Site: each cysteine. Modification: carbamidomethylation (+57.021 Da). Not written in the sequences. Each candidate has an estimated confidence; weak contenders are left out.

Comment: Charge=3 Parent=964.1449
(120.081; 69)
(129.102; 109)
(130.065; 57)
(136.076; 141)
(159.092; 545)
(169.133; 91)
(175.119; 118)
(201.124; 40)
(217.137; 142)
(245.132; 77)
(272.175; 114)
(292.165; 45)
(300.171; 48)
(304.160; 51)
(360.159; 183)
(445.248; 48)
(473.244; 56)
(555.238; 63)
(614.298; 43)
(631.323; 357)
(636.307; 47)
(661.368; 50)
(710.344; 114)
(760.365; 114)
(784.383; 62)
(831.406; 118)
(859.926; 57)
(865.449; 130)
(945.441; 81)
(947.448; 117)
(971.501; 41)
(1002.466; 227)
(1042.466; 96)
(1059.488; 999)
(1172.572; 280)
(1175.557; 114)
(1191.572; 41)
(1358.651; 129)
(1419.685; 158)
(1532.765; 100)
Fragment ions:
136.076,imm. Y
159.092,imm. W
175.119,y1
217.137,a2
245.132,b2
272.175,internal IW-CO
292.165,internal YK
300.171,internal IW
304.160,y2
360.159,b3
445.248,a4
473.244,b4
555.238,internal PDNID
614.298,y5-NH3
631.323,y5
636.307,b5
710.344,b12(2+)
760.365,y6
831.406,y7
859.926,b14(2+)
865.449,b7
945.441,y8
1002.466,y9
1042.466,y10-NH3
1059.488,y10
1172.572,y11
1191.572,b10
1358.651,y12
1419.685,b12
1532.765,b13
Interpretation: LMDLYKTPDNIDIWIGGNAEPMVER, probability 0.99
Modified residues: none
Molecular formula: C128H200N32O40S2
Monoisotopic mass: 2889.4041 Da
Error: +3.0 ppm
Precursor neutral mass: 2889.413 Da

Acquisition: The protein sample was treated with trypsin for digestion. Source instrument: Orbitrap Exploris 480.